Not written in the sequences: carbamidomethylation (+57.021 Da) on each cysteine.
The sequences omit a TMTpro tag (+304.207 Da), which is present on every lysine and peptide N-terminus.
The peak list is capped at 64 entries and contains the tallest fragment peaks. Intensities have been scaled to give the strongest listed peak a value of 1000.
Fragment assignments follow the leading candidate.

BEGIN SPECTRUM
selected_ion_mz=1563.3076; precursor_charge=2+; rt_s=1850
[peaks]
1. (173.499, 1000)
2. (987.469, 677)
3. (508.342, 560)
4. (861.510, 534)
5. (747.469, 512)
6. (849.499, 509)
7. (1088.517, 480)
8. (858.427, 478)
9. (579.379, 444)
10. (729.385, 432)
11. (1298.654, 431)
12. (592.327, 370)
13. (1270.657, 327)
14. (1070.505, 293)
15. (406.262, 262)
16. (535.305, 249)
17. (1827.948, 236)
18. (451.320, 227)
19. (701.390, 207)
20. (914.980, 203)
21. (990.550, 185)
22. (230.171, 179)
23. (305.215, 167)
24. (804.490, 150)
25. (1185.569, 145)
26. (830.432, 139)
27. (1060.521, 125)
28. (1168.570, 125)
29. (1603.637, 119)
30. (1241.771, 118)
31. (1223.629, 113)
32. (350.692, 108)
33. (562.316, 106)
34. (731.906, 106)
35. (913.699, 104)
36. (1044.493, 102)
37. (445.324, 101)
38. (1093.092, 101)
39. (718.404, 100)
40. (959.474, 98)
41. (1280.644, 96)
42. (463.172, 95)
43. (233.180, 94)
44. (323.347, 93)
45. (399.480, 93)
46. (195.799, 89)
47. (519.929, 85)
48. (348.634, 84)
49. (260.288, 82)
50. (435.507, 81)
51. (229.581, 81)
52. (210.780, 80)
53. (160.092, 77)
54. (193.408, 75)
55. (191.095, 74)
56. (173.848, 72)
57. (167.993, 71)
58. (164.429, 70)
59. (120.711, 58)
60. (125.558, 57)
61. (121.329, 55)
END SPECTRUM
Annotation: {"y1": 451.320, "y2": 508.342, "y3": 579.379, "y5": 747.469, "y6": 804.490, "y7": 861.510, "y8": 990.550, "y16": 1827.948, "b1": 406.262, "b2": 535.305, "b3": 592.327, "b4": 729.385, "b5": 858.427, "b6": 987.469, "b7": 1088.517, "b8": 1185.569, "b9": 1298.654, "b7-H2O": 1070.505, "b9-H2O": 1280.644, "a4": 701.390, "a5": 830.432, "a6": 959.474, "a7": 1060.521, "a9": 1270.657, "tag ion": 305.215}
ID: TEGHEETPLPPAQSQTQEGGPAAGK
Probability correct: 99%
Alternative assignments: none
PTMs: only the fixed ones
Calculated monoisotopic mass: 3124.5922 Da
Precursor mass error: +2.7 ppm
Intensity explained: 62%
Bond coverage: 16 of 24
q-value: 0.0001
Source protein: Microtubule-associated protein 6 (Map6, Q63560)
Species: Rattus norvegicus
Measured neutral mass: 3124.601 Da
Residues whose order the peaks leave open: P10-Q17, P21-A22

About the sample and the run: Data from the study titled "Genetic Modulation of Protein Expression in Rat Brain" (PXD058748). The sample comes from Rattus norvegicus. Recorded for this sample: material: whole brain. Proteolysis was carried out with trypsin. Precursors were fragmented using HCD; instrument: Orbitrap Fusion.